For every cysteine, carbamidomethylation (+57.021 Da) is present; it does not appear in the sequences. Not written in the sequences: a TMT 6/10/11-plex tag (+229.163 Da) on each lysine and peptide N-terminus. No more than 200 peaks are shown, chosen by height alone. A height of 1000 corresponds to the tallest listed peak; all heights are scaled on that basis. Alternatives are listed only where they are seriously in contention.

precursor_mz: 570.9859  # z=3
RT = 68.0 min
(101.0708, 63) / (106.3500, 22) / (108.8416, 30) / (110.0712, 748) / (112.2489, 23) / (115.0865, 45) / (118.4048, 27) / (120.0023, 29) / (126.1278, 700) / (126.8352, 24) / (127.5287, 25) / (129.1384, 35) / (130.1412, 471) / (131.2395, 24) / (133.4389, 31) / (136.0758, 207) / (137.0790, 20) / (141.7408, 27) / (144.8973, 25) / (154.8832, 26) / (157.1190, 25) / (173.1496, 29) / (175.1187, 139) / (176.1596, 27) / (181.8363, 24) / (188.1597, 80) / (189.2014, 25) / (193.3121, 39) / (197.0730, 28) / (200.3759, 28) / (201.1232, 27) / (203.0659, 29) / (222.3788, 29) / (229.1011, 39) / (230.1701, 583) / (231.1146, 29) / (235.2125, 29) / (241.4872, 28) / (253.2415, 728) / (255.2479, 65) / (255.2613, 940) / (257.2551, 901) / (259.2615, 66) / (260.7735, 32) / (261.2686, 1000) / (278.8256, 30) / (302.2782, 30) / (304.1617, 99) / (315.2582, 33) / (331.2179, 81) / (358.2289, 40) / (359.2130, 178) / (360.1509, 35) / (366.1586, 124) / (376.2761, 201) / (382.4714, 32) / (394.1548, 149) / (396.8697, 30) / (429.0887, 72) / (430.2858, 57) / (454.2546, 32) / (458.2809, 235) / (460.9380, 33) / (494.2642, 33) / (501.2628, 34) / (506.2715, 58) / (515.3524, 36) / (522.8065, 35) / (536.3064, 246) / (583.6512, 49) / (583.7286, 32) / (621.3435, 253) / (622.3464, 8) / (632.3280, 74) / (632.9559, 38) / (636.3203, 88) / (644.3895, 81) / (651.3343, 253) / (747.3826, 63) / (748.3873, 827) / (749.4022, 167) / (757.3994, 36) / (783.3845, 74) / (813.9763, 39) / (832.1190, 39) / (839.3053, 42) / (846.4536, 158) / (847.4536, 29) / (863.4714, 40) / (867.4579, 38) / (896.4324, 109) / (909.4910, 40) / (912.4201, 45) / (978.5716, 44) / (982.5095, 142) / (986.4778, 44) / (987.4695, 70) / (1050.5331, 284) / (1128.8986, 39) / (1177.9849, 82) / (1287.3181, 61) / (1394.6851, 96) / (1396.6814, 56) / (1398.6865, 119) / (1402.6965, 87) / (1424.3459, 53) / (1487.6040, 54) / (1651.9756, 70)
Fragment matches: 376.2761 y1, 863.4714 y5, 359.2130 b1, 458.2809 b2, 621.3435 b3, 749.4022 b4, 1050.5331 b7, 515.3524 y2-NH3, 644.3895 y3-NH3, 846.4536 y5-NH3, 430.2858 a2, 101.0708 imm. Q, 136.0758 imm. Y, 230.1701 tag ion, 126.1278 reporter, 129.1384 reporter, 130.1412 reporter, 137.0790 imm. Y 13C, 622.3464 b3 13C, 847.4536 y5-NH3 13C
Best match: EVYQVSDERK (99%)
Chemical formula: C69[13C]8H125N17[15N]2O24; Theoretical neutral mass: 1709.9354 Da; Precursor error: +0.3 ppm; Backbone bonds with an ion: 7 of 9; Measured neutral mass: 1709.936 Da

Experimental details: Taxonomy: Mytilus galloprovincialis. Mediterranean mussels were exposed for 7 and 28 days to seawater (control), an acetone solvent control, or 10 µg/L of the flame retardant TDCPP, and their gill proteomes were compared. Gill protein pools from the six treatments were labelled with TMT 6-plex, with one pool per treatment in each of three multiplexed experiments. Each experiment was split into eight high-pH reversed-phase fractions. Sample conditions: run type: fraction series; material: gills; mixed conditions: control, solvent control (acetone) and TDCPP 10 µg/L at 7 and 28 days; extract: high pH reversed-phase peptide fraction; fraction: fraction 2. Enzyme: trypsin. Note that the instrument was LTQ Orbitrap Elite.